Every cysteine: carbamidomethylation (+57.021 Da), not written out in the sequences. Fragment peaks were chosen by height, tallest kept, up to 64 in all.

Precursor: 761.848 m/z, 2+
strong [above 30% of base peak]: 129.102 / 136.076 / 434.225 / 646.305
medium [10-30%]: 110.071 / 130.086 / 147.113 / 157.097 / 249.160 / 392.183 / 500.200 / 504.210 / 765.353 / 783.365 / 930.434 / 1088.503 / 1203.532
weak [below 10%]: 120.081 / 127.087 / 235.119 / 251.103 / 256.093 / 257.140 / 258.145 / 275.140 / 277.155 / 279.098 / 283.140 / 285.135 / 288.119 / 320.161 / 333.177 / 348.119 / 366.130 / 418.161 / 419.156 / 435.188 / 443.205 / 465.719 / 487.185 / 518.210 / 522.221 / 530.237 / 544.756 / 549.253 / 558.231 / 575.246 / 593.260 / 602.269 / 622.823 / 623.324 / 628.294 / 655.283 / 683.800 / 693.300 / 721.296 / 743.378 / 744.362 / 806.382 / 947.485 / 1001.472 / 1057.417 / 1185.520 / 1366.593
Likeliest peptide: [+43.0058]-IYDSAFHPDTGEK
Match probability: 80%
Other possibilities: [+43.0058]-LYDSAFHPDTGEK [15%]
Measured neutral mass: 1521.681 Da
Peak labels (top candidate): {"y1": 147.11, "y3": 333.18, "y4": 434.23, "y5": 549.25, "y6": 646.31, "y7": 783.37, "y7(2+)": 392.18, "y8": 930.43, "y8(2+)": 465.72, "y9": 1001.47, "y10": 1088.50, "y10(2+)": 544.76, "y11": 1203.53, "y11(2+)": 602.27, "y12": 1366.59, "y12(2+)": 683.80, "b1": 157.10, "b2": 320.16, "b3": 435.19, "b4": 522.22, "b5": 593.26, "y1-NH3": 130.09, "y2-H2O": 258.15, "y6-H2O": 628.29, "y7-H2O": 765.35, "y11-H2O": 1185.52, "b4-H2O": 504.21, "b5-H2O": 575.25, "a1": 129.10, "internal HP": 235.12, "internal YD-CO": 251.10, "internal FH-CO": 257.14, "internal YD": 279.10, "internal FH": 285.14, "internal TGE": 288.12, "internal YDS-H2O": 348.12, "internal YDS": 366.13, "internal SAFH": 443.21, "internal PDTGE": 500.20, "imm H": 110.07, "imm F": 120.08, "imm Y": 136.08}

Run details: The origin of the sample is Homo sapiens. Experimental condition: clinical group: histologically normal; time: adult; material: kidney; extract: basic reversed-phase peptide fractionation; method: basic reversed-phase fractionation, LTQ Orbitrap Velos; fraction: 14. The proteins underwent trypsin digestion. Fragmentation type: HCD.